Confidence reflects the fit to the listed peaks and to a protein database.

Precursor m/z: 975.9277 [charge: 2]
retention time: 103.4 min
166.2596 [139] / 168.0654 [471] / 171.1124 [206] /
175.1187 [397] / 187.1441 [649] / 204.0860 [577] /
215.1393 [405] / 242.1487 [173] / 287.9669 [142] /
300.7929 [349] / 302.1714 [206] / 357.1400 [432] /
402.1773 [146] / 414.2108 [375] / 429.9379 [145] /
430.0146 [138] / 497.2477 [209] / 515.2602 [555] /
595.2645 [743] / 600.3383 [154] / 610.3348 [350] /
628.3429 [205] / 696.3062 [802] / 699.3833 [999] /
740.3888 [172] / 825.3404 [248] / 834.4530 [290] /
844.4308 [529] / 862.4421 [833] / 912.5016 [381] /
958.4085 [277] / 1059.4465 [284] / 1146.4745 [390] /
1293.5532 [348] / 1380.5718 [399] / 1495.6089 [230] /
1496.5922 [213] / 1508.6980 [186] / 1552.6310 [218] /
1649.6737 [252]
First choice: TLSPGDSFSTFDTPYC(cam)R
Certainty: almost certain
Runners-up: none in contention
Chemical formula: C85H123N21O30S | Precursor error: -2.9 ppm | Share of listed intensity explained: 44% | Bond coverage: 12 of 16 | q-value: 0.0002 | Source protein: Omega-amidase NIT2 (Nit2, Q497B0) | Location: 131-147 | Organism: Rattus norvegicus | Measured neutral mass: 1949.841 Da
Annotation:
166.2596 [139] ? / 168.0654 [471] ? / 171.1124 [206] ? /
175.1187 [397] y1 / 187.1441 [649] a2 / 204.0860 [577] ? /
215.1393 [405] b2 / 242.1487 [173] ? / 287.9669 [142] ? /
300.7929 [349] ? / 302.1714 [206] b3 / 357.1400 [432] internal SPGD /
402.1773 [146] ? / 414.2108 [375] ? / 429.9379 [145] ? /
430.0146 [138] ? / 497.2477 [209] ? / 515.2602 [555] ? /
595.2645 [743] y4 / 600.3383 [154] ? / 610.3348 [350] ? /
628.3429 [205] ? / 696.3062 [802] y5 / 699.3833 [999] ? /
740.3888 [172] ? / 825.3404 [248] y14 2+ / 834.4530 [290] ? /
844.4308 [529] ? / 862.4421 [833] ? / 912.5016 [381] ? /
958.4085 [277] y7 / 1059.4465 [284] y8 / 1146.4745 [390] y9 /
1293.5532 [348] y10 / 1380.5718 [399] y11 / 1495.6089 [230] y12 /
1496.5922 [213] ? / 1508.6980 [186] ? / 1552.6310 [218] y13 /
1649.6737 [252] y14

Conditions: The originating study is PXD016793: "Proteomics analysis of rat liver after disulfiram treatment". The sample was prepared from Rattus norvegicus. Sample conditions: strain: Sprague-Dawley; material: liver; treatment: none (standard diet alone); dose: 0 mg/kg body weight; medium: standard diet; time: 12 weeks. Digested with trypsin. The fragmentation method was HCD, and the measurements were made on Q Exactive.